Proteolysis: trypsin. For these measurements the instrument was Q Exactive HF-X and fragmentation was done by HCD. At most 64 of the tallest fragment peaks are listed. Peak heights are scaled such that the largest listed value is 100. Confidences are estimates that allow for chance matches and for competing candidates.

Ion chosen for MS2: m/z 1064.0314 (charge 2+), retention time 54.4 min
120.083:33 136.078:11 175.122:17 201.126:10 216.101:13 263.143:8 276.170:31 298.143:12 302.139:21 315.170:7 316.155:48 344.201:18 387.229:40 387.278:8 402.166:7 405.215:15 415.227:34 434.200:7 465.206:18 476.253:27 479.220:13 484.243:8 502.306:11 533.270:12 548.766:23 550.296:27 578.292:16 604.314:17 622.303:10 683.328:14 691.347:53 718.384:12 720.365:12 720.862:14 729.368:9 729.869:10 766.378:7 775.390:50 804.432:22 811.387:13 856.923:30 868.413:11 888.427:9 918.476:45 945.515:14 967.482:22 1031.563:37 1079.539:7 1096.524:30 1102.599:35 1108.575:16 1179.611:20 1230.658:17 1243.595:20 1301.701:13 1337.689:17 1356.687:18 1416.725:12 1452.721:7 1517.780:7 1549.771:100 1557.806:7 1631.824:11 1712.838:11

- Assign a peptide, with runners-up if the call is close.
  {"LSDVYPDGTAYNLTDDIVR": "near certain, 99%"}

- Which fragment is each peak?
  immonium Y 136.078; y1 175.122; b2 201.126; b3-H2O 298.143; int SDV 302.139; b3 316.155; a4 387.229; y3 387.278; b4 415.227; int SDVY 465.206; y4 502.306; a5 550.296; b5 578.292; y6 718.384; y14-H2O++ 766.378; y14++ 775.390; y15++ 856.923; y8 945.515; y9 1108.575; y10 1179.611; y12 1337.689; y13 1452.721; y14 1549.771; y15 1712.838
Probable second peptide in the scan: M[Oxidation]IEHGVQGVEFITVNTDAQALNLSQAETR [z=3] - y2 276.170; y3 405.215; y4 476.253; y5 604.314; b6 683.328; y6 691.347; y7 804.432; b7 811.387; b8 868.413; y8 918.476; b9 967.482; y9 1031.563; b10 1096.524; y10 1102.599; y11 1230.658; b11 1243.595; y12 1301.701; b12 1356.687; y13 1416.725; y14 1517.780; y15 1631.824